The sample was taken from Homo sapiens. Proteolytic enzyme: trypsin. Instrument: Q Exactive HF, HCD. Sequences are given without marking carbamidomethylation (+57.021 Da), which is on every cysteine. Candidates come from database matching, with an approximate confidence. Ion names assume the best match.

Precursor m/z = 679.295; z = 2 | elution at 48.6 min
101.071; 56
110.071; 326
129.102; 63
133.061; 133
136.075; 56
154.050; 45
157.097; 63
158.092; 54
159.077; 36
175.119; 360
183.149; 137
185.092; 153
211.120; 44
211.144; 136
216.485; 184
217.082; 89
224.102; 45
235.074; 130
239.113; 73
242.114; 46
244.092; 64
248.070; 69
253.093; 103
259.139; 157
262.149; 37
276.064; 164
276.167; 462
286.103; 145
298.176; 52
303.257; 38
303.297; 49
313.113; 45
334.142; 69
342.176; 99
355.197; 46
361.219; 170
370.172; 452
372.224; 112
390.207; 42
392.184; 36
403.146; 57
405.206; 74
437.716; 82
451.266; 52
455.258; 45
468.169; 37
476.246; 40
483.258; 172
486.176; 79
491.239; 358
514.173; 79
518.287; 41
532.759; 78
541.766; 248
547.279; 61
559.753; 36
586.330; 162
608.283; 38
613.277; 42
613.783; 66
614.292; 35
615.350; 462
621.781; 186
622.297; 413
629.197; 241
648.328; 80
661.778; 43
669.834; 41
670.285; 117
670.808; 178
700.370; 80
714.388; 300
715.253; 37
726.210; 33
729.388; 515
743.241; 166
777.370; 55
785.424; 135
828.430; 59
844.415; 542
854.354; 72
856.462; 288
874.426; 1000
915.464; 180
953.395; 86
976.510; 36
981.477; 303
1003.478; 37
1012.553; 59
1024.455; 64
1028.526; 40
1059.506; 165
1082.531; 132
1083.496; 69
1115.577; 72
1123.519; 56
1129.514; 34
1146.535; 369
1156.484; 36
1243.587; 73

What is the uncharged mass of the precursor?
The neutral mass is 1356.575 Da, from (m/z − 1.00728) × 2.

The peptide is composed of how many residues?
11 residues.

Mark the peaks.
imm(H) = 110.071, y(1)-NH3 = 158.092, y(1) = 175.119, a(2) = 248.070, y(2)-NH3 = 259.139, b(2) = 276.064, y(2) = 276.167, y(3) = 405.206, a(4) = 486.176, y(8)^2 = 491.239, b(4) = 514.173, y(4) = 518.287, y(9)-H2O^2 = 532.759, y(9)^2 = 541.766, y(5) = 615.350, y(10)^2 = 621.781, b(5) = 629.197, p-H2O^2 = 670.285, b(6)-NH3 = 726.210, y(6) = 729.388, b(6) = 743.241, y(7) = 844.415, y(8) = 981.477, y(9) = 1082.531

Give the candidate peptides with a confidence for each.
DCTHDNPLETR (firm)

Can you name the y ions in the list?
y1, y2, y3, y4, y5, y6, y7, y8, y9 and y10.

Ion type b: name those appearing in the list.
b2, b4, b5 and b6.

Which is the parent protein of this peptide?
Sodium/potassium-transporting ATPase subunit alpha-3 (ATP1A3, P13637), residues 220 to 230.